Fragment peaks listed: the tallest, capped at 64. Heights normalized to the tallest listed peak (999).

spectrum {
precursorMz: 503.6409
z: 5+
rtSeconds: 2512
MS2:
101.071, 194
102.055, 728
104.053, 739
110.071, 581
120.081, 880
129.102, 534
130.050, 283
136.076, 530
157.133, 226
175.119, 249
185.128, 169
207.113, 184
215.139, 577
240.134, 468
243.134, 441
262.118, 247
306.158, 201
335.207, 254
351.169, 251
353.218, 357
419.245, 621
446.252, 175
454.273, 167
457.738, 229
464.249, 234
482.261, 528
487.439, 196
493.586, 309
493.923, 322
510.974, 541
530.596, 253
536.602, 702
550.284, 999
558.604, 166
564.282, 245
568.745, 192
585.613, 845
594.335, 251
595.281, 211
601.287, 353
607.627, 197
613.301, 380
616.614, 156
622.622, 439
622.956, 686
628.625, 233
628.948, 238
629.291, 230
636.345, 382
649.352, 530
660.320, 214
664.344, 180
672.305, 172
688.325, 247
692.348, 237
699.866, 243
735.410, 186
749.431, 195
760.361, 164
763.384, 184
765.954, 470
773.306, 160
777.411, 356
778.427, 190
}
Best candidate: EKLEMEM(ox)EAARHEHQVMLMR
Est. probability: 0.90
Not ruled out: EKLEM(ox)EMEAARHEHQVMLMR, 0.05
Formula: C103H172N32O33S4 | Calculated monoisotopic mass: 2513.1647 Da | Cleavages seen: 12 of 19 | Species: Homo sapiens | Precursor neutral mass: 2513.168 Da | Residues the ladder does not order: E1-E4, A9-E13
Fragment annotation (top candidate): 175.12 -> y1 +R, 306.16 -> y2 +M, 419.25 -> y3 +L, 550.28 -> y4 +M, 649.35 -> y5 +V, 777.41 -> y6 +Q, 457.74 -> y7^2+ +H, 493.59 -> y12^3+, 536.60 -> y13^3+ +E, 585.61 -> y14^3+ +M(ox), 628.63 -> y15^3+ +E, 672.31 -> y16^3+ +M, 760.36 -> b6, 660.32 -> y10-17^2+, 240.13 -> b2-18, 353.22 -> b3-18, 482.26 -> b4-18, 613.30 -> b5-18, 102.06 -> a1, 215.14 -> internal-LE-28, 243.13 -> internal-LE, 101.07 -> Imm-Q, 104.05 -> Imm-M, 110.07 -> Imm-H, 493.92 -> y12^3+ isotope

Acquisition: The biological source of the sample is Homo sapiens. Sample details: extract: whole proteome; method: triplex SILAC (light/medium/heavy), basic reversed-phase fractionation, Q Exactive; silac mix: light DMSO, medium lenalidomide 1 uM, heavy lenalidomide 10 uM; fraction: 01. The peptides come from proteins digested with trypsin. Tandem mass spectra were obtained by HCD.